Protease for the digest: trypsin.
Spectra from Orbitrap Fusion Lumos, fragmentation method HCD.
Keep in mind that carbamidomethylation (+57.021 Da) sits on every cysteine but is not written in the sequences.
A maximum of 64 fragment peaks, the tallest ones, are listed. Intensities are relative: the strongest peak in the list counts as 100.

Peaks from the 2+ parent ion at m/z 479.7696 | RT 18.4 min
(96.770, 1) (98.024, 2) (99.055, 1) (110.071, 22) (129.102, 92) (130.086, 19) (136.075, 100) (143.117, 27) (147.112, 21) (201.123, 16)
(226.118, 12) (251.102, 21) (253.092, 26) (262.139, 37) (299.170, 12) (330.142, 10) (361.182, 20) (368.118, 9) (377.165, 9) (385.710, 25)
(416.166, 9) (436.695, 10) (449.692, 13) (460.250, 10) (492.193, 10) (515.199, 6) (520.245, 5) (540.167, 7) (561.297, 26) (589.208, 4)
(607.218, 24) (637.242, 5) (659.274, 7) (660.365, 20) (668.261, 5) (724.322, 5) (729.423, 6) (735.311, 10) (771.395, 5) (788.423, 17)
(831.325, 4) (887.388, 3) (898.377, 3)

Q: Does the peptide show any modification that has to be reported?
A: No, none.

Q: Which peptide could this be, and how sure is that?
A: AVQVTVGER
Match probability: 99%

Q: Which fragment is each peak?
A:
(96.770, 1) [unassigned] (98.024, 2) [unassigned] (99.055, 1) [unassigned] (110.071, 22) [unassigned] (129.102, 92) [unassigned] (130.086, 19) [unassigned] (136.075, 100) [unassigned] (143.117, 27) [a2] (147.112, 21) [unassigned] (201.123, 16) [unassigned]
(226.118, 12) [unassigned] (251.102, 21) [unassigned] (253.092, 26) [unassigned] (262.139, 37) [unassigned] (299.170, 12) [b3] (330.142, 10) [unassigned] (361.182, 20) [y3] (368.118, 9) [unassigned] (377.165, 9) [unassigned] (385.710, 25) [y7-18^2+]
(416.166, 9) [unassigned] (436.695, 10) [unassigned] (449.692, 13) [unassigned] (460.250, 10) [y4] (492.193, 10) [unassigned] (515.199, 6) [unassigned] (520.245, 5) [unassigned] (540.167, 7) [unassigned] (561.297, 26) [y5] (589.208, 4) [unassigned]
(607.218, 24) [unassigned] (637.242, 5) [unassigned] (659.274, 7) [unassigned] (660.365, 20) [y6] (668.261, 5) [unassigned] (724.322, 5) [unassigned] (729.423, 6) [unassigned] (735.311, 10) [unassigned] (771.395, 5) [y7-17] (788.423, 17) [y7]
(831.325, 4) [unassigned] (887.388, 3) [unassigned] (898.377, 3) [unassigned]

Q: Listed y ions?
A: y3, y4, y5, y6 and y7.

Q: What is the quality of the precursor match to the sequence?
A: Taking 479.7694 as the calculated m/z, the error equals +0.3 ppm.

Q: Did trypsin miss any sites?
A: Missed sites: 0.

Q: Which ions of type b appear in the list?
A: b3.